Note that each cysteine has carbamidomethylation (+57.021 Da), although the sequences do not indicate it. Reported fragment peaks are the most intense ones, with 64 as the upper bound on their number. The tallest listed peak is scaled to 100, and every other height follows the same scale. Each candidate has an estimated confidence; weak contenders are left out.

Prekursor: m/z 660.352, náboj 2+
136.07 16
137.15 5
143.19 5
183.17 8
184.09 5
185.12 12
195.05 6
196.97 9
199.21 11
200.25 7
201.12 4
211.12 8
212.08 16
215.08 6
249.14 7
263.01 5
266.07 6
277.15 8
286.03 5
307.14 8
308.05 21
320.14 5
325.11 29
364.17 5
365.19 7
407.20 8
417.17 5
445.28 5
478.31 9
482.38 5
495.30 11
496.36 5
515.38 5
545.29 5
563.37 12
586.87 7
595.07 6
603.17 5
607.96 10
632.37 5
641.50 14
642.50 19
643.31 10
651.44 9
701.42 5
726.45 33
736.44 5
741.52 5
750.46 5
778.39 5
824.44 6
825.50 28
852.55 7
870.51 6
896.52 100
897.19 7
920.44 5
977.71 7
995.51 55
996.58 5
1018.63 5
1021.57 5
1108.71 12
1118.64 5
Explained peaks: 185.12 = y1 +R(+10); 563.37 = y4 +YTN; 726.45 = y5 +Y; 825.50 = y6 +V; 896.52 = y7 +A; 995.51 = y8 +V; 1108.71 = y9 +L; 212.08 = b2 +NP; 325.11 = b3 +L; 495.30 = b5 +VA; 920.44 = b8 +VYY; 1021.57 = b9 +T; 545.29 = y4-18; 195.05 = b2-17; 307.14 = b3-18; 308.05 = b3-17; 407.20 = b4-17; 478.31 = b5-17; 1118.64 = b10-17; 651.44 = parent-18^2; 136.07 = Y immonium; 496.36 = b5+i; 996.58 = y8+i
Putative IDs: {"NPLVAVYYTNR(+10)": 0.99}
Modified residues: a heavy SILAC label on R11
Theoretical neutral mass: 1318.6909 Da
Bonds covered: 9 of 10
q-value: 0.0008
Taxon: Homo sapiens
Measured neutral mass: 1318.689 Da
Order not shown by the fragments: N1-P2

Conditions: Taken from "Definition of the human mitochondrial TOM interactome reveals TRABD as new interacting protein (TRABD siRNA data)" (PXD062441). Biological source: Homo sapiens. Conditions of this sample: strain: HEK293 Flp-In T-REx; material: whole cell lysate; medium: SILAC DMEM high glucose with 10% dialyzed FBS; time: 72 h after siRNA transfection; silac mix: TRABD siRNA versus non-targeting siRNA. Peptides were produced with trypsin as the protease. Instrument used: Orbitrap Ascend. Fragmentation used: HCD. MS2 resolution: low (0.5 m/z tolerance).